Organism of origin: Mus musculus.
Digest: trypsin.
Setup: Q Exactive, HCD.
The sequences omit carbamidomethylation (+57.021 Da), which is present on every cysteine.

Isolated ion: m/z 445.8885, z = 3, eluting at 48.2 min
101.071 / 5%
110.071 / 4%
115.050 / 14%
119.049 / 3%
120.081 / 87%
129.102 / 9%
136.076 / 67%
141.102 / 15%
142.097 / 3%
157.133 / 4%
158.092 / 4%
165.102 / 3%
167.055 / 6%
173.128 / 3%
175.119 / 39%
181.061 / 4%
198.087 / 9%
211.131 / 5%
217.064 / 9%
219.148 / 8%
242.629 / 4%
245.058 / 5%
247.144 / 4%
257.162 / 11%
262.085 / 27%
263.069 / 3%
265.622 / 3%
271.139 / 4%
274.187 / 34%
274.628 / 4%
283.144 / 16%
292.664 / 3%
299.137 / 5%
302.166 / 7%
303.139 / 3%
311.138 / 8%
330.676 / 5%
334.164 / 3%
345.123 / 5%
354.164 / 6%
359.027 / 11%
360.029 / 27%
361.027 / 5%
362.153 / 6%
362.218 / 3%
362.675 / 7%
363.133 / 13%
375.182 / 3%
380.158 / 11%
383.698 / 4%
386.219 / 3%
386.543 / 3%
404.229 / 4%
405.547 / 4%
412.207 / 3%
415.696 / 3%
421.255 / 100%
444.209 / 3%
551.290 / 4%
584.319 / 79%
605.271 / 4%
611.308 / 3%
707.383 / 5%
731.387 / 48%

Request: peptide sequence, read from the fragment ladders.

The precursor ion (m/z 445.8885, charge 3+) has a neutral mass of 1334.644 Da.

y series read C-terminus first; origin at water plus a proton (19.018):
y1 175.119: +156.101 = R
y2 274.187: +99.068 = V
y3 421.255: +147.068 = F
y4 584.319: +163.064 = Y
y5 731.387: +147.068 = F
Taking the last y ion from MH+ leaves 604.26 = an unassigned stretch

b series, N-terminal end first, starting from the mass of a proton (1.007):
b2 262.085: +261.078 = a gap that fits C(+57.02) + T, or M(+15.99) + N (order open)
b3 363.133: +101.048 = T
b? 605.271: +242.138 = a gap that fits E + L/I, or K + N (order open)

So far the sequence reads (261.078 Da)T(242.138 Da)FYFVR, with masses in place of the unread parts.

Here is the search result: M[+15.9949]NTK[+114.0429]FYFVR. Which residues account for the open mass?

261.078 Da is M[+15.9949]N, whose residues add up to 261.078.
242.138 Da is K[+114.0429], whose residues add up to 242.138.
Whole peptide: calculated 1334.644 Da, measured 1334.644.

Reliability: 99%
Ion assignments: imm F = 120.081, imm Y = 136.076, y1-NH3 = 158.092, y1 = 175.119, b2-CH4SO = 198.087, y3 2+ = 211.131, internal FV-CO = 219.148, b2-NH3 = 245.058, internal FV = 247.144, y2-NH3 = 257.162, b2 = 262.085, y2 = 274.187, internal FY-CO = 283.144, y4 2+ = 292.664, b3-CH4SO = 299.137, b4 2+ = 303.139, internal FY = 311.138, b3-H2O = 345.123, b3 = 363.133, y3-NH3 = 404.229, y3 = 421.255, y4 = 584.319, b4 = 605.271, y5 = 731.387